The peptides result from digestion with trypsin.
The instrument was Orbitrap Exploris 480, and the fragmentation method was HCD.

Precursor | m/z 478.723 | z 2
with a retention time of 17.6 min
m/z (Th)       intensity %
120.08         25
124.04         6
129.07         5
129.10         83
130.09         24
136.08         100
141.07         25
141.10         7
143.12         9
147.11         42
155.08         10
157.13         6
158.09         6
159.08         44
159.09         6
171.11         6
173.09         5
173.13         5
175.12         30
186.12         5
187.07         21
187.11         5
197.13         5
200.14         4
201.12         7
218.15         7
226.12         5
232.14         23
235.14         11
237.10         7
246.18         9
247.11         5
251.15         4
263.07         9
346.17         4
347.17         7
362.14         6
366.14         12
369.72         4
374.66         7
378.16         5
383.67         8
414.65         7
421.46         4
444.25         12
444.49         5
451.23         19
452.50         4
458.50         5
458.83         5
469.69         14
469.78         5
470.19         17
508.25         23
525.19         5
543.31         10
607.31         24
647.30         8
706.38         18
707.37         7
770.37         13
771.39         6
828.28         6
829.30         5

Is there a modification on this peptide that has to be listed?
Yes. Modification(s): oxidation on M6.

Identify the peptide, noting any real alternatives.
{"GEYVDM[Oxidation]VK": "very strong, 99%"}

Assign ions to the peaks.
y(1) (147.11); y(2) (246.18); y(4) (508.25); y(5) (607.31); y(6) (770.37); b(2) (187.07); y(1)-18 (129.10); y(1)-17 (130.09); y(4)-64 (444.25); y(5)-64 (543.31); y(6)-64 (706.38); a(2) (159.08); VDM[Oxidation] internal (362.14); imm Y (136.08)